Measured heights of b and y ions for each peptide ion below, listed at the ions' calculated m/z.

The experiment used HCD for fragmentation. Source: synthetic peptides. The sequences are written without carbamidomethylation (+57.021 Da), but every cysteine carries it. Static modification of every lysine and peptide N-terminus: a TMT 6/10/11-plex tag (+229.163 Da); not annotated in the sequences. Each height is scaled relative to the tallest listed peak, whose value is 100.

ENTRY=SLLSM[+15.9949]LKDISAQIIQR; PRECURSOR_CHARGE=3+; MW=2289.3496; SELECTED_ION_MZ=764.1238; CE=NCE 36
mass/charge, rel_int, assignment
175.119, 64, y1
303.178, 14, y2
317.202, 29, b1
416.262, 14, y3
430.286, 43, b2
529.346, 7, y4
543.370, 36, b3
624.393, 14, b7 2+
630.402, 21, b4
657.404, 14, y5
681.907, 50, b8 2+
700.925, 21, y10 2+
728.441, 36, y6
738.449, 21, b9 2+
757.467, 21, y11 2+
781.965, 14, b10 2+
815.473, 43, y7
817.484, 14, b11 2+
874.501, 14, y13 2+
881.513, 50, b12 2+
928.557, 100, y8
931.043, 14, y14 2+
938.055, 21, b13 2+
987.585, 7, y15 2+
994.597, 7, b14 2+
1043.584, 36, y9
1058.626, 14, b15 2+
//

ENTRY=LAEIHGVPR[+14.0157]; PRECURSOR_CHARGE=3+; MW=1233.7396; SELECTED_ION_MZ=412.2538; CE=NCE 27
mass/charge, rel_int, assignment
189.135, 3, y1
286.187, 10, y2
290.172, 69, y5 2+
343.254, 4, b1
346.714, 23, y6 2+
385.256, 7, y3
397.242, 18, b5 2+
414.291, 11, b2
425.753, 12, b6 2+
442.277, 100, y4
446.754, 2, y8 2+
475.287, 3, b7 2+
543.334, 72, b3
579.336, 17, y5
656.418, 44, b4
692.420, 1, y6
//

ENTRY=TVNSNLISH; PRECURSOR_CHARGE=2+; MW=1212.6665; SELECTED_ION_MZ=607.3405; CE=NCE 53
mass/charge, rel_int, assignment
156.077, 100, y1
243.109, 19, y2
331.218, 53, b1
430.286, 44, b2
544.329, 57, b3
631.361, 32, b4
745.404, 32, b5
//

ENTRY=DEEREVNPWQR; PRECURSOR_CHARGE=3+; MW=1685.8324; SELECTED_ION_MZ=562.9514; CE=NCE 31
mass/charge, rel_int, assignment
175.119, 60, y1
345.197, 20, b1
380.195, 20, b4 2+
474.240, 60, b2
542.786, 20, y8 2+
551.272, 80, b7 2+
586.310, 40, y4
607.307, 100, y9 2+
671.829, 40, y10 2+
692.838, 40, b9 2+
700.353, 20, y5
756.868, 40, b10 2+
//

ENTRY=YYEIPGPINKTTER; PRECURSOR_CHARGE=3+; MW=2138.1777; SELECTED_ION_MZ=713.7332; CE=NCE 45
mass/charge, rel_int, assignment
175.119, 31, y1
304.162, 5, y2
393.234, 60, b1
405.209, 3, y3
506.257, 6, y4
556.297, 47, b2
594.351, 4, y8 2+
622.862, 4, y9 2+
671.388, 9, y10 2+
685.339, 100, b3
798.424, 20, b4
863.515, 3, y5
895.476, 2, b5
918.519, 1, b12 2+
952.498, 7, b6
977.558, 5, y6
1090.642, 3, y7
1187.695, 9, y8
1244.716, 6, y9
1341.769, 19, y10
1454.853, 1, y11
//

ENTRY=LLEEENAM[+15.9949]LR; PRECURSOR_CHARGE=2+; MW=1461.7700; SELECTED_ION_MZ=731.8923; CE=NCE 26
mass/charge, rel_int, assignment
288.203, 7, y2
343.254, 100, b1
456.338, 37, b2
585.381, 36, b3
620.318, 26, y5
714.424, 36, b4
749.361, 17, y6
843.466, 44, b5
878.404, 23, y7
957.509, 21, b6
1007.446, 31, y8
1028.546, 26, b7
1120.530, 55, y9
1175.582, 24, b8
1288.666, 23, b9
//

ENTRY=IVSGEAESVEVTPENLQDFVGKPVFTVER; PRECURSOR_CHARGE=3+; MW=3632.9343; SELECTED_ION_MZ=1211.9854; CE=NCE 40
mass/charge, rel_int, assignment
175.119, 39, y1
304.162, 7, y2
326.177, 2, y5 2+
343.254, 97, b1
403.230, 10, y3
442.323, 57, b2
504.278, 13, y4
529.355, 30, b3
586.376, 21, b4
602.866, 5, y8 2+
631.377, 13, y9 2+
651.346, 18, y5
680.911, 7, y10 2+
715.419, 100, b5
750.414, 5, y6
754.445, 36, y11 2+
786.456, 69, b6
811.959, 4, y12 2+
847.467, 93, y7
875.988, 7, y13 2+
915.498, 85, b7
932.530, 9, y14 2+
1002.531, 77, b8
1101.599, 32, b9
1102.599, 27, y17 2+
1153.123, 3, y18 2+
1204.725, 12, y8
1230.641, 84, b10
1261.747, 50, y9
1329.710, 32, b11
1360.815, 21, y10
1430.758, 16, b12
1507.883, 36, y11
1596.817, 2, y27 2+
1622.910, 17, y12
1750.969, 12, y13
1864.053, 5, y14
1978.096, 3, y15
//

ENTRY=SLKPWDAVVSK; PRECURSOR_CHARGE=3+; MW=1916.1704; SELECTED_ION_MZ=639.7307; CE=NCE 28
mass/charge, rel_int, assignment
394.276, 20, b3 2+
463.308, 20, y2
562.376, 20, y3
593.355, 100, b6 2+
628.874, 20, b7 2+
678.408, 40, b8 2+
727.942, 20, b9 2+
732.482, 40, y5
//

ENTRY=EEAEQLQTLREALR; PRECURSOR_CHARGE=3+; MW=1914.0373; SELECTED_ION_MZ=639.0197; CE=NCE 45
mass/charge, rel_int, assignment
175.119, 100, y1
288.203, 7, y2
322.696, 1, y5 2+
359.213, 20, b1
359.240, 14, y3
379.238, 3, y6 2+
429.761, 2, y7 2+
488.255, 73, b2
493.791, 2, y8 2+
550.333, 2, y9 2+
559.292, 82, b3
614.362, 7, y10 2+
678.883, 1, y11 2+
688.335, 89, b4
714.388, 10, b10 2+
778.910, 8, b11 2+
814.428, 3, b12 2+
816.394, 52, b5
858.516, 2, y7
870.970, 3, b13 2+
929.478, 11, b6
1057.536, 3, b7
1099.658, 1, y9
1158.584, 2, b8
1271.668, 3, b9
1356.759, 1, y11
1556.839, 4, y13
//

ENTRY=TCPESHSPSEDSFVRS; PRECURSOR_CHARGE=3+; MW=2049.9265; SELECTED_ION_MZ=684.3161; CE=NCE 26
mass/charge, rel_int, assignment
471.221, 39, b6 2+
491.249, 3, b2
512.241, 17, y9 2+
514.737, 100, b7 2+
555.757, 9, y10 2+
563.263, 2, b8 2+
595.320, 10, y5
606.779, 2, b9 2+
624.286, 7, y11 2+
667.802, 16, y12 2+
671.301, 4, b10 2+
710.347, 4, y6
717.344, 15, b4
728.814, 11, b11 2+
804.376, 15, b5
839.389, 2, y7
926.421, 3, y8
941.435, 5, b6
1023.474, 58, y9
1028.467, 6, b7
1110.506, 17, y10
//